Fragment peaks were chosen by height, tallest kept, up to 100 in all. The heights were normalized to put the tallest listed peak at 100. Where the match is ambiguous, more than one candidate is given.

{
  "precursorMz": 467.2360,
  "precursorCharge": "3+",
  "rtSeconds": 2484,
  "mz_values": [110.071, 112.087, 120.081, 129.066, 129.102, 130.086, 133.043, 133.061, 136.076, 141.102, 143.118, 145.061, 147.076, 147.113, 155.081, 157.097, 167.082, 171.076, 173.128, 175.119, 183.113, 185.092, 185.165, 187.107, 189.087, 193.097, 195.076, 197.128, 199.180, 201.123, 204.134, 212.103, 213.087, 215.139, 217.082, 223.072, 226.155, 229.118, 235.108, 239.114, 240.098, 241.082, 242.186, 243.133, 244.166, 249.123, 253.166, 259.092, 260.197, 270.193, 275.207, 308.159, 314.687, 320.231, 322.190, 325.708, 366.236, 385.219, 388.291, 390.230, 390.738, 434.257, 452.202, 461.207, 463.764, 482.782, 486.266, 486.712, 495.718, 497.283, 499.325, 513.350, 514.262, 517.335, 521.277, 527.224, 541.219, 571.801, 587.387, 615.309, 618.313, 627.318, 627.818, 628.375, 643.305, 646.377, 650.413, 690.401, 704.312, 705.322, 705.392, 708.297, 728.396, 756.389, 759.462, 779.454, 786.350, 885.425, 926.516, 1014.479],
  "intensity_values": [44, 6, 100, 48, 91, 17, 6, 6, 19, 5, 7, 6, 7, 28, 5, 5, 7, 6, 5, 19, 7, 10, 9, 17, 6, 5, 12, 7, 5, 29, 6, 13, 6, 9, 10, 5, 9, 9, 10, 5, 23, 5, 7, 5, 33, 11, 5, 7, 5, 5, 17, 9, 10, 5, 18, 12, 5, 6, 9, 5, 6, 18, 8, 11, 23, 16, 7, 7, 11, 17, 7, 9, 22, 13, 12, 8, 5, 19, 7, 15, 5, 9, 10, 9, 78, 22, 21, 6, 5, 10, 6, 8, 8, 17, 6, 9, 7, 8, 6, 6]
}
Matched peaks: y1 (147.113), y2 (244.166), y4 (513.350), y5 (650.413), y5^2 (325.708), y6 (779.454), y6^2 (390.230), y7 (926.516), y7^2 (463.764), y8^2 (521.277), y9^2 (571.801), y1-H2O (129.102), y1-NH3 (130.086), y2-H2O (226.155), y10-NH3^2 (627.318), b2-H2O (240.098), b2-NH3 (241.082), immonium H (110.071), immonium R-NH3 (112.087), immonium F (120.081), y10-NH3^2 iso1 (627.818)
Candidate: EQTDFEHRIPK [99%]
Formula: C61H94N18O20
Monoisotopic mass: 1398.6892 Da
Error: -2.1 ppm
Bonds covered: 8 of 10
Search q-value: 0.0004
Taxon: Bos taurus
Precursor neutral mass: 1398.686 Da
Order taken from the database: E1-Q2, R8-I9

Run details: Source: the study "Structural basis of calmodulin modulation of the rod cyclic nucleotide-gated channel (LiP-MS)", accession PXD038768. The sample is from Bos taurus. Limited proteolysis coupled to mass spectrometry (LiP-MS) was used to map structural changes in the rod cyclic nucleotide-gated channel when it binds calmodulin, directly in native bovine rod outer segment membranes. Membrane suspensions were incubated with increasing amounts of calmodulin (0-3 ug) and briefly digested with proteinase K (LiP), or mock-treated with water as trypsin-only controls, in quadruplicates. Sample details: material: rod outer segment membranes. The peptides result from digestion with trypsin. Measured on Orbitrap Exploris 480 (HCD).